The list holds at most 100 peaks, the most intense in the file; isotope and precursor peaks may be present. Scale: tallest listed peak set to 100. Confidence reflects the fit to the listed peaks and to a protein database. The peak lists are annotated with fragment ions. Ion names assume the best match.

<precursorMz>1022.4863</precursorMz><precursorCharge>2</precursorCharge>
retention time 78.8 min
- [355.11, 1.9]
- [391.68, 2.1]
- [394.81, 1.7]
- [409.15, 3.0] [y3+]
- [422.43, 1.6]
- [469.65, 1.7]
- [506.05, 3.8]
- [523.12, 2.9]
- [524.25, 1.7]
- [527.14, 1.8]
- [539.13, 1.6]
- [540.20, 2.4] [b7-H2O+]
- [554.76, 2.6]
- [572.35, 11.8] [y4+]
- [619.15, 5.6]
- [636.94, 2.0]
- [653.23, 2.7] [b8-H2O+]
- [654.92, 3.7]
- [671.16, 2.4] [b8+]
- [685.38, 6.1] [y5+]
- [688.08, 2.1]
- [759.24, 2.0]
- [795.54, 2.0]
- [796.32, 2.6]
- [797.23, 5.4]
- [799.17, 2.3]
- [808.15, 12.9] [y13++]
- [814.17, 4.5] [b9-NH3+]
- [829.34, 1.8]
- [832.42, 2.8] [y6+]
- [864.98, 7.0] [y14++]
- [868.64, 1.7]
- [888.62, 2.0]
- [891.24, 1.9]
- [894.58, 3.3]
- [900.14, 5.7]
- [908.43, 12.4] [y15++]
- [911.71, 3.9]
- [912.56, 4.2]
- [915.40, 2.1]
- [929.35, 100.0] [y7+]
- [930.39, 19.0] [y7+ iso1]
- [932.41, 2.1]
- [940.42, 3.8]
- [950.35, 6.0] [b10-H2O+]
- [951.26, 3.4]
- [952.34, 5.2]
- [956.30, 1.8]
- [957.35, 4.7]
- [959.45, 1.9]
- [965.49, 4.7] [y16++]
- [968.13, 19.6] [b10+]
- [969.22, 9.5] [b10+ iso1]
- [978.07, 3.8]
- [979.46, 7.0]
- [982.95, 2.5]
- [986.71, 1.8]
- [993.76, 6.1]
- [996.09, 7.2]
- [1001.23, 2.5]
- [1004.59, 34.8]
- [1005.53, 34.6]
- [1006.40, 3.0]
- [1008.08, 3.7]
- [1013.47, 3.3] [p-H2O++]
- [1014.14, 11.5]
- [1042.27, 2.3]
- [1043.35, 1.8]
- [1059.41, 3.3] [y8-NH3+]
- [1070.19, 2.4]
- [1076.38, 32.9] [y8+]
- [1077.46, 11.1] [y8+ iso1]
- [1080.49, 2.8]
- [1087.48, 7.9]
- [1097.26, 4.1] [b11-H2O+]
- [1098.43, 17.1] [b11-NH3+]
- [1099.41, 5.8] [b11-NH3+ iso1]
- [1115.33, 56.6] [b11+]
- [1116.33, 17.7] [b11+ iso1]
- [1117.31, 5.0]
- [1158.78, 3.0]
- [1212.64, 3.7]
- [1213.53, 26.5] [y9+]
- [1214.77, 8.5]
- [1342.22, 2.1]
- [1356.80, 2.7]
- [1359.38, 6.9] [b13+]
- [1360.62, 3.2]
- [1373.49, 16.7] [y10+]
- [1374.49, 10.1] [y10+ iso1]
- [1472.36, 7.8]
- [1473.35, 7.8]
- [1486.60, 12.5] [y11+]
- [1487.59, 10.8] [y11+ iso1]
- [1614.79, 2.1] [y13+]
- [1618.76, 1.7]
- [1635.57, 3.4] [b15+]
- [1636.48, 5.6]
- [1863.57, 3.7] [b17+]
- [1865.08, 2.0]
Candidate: GGNSNGALC(+57.02)HFPFLYNNR(+6.02)
ID confidence: almost certain, 99%
PTMs: carbamidomethylation on C9 and a heavy SILAC label on R18
Chemical formula: C83[13C]6H128N28O26S
Calculated mass: 2042.9477 Da
Error: +5.1 ppm
Cleavages seen: 14 of 17
Species: Mus musculus
Order taken from the database: G6-A7

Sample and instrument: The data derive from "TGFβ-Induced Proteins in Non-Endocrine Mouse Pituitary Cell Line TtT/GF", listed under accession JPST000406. The sample derives from Mus musculus. Digestion: trypsin. The data come from LTQ Orbitrap. Expect fragment mass errors of up to 0.5 m/z.